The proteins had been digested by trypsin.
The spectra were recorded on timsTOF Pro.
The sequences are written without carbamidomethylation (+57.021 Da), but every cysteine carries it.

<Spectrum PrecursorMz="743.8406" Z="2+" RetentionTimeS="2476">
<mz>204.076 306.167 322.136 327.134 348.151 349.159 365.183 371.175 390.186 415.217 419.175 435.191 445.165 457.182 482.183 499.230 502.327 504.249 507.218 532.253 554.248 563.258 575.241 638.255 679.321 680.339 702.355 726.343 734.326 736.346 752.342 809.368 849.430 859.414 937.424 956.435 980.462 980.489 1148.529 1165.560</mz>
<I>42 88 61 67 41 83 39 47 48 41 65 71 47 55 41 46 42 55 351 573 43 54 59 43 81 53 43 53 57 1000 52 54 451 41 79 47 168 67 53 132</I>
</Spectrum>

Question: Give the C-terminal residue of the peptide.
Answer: Arginine [R].

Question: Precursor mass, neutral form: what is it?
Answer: Take the m/z, subtract 1.00728, multiply what remains by 2, and you get 1485.667 Da.

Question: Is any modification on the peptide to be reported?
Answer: No, none.

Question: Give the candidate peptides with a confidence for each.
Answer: SAYNAMLGFPEMR
Chance of being right: 99%

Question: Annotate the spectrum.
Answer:
* 532.25 = y4
* 679.32 = y5 +F
* 736.35 = y6 +G
* 849.43 = y7 +L
* 980.46 = y8 +M
* 1165.56 = y10 +NA
* 322.14 = b3 +SAY
* 507.22 = b5 +NA
* 638.26 = b6 +M
* 1148.53 = y10-NH3
* 734.33 = b7-NH3
* 937.42 = b9-H2O

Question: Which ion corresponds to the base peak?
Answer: Peak m/z 736.346 -> y6: the last 6 residues (GFPEMR), charge 1+.

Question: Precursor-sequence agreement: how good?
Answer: With a calculated m/z of 743.8445, the error comes to -5.2 ppm.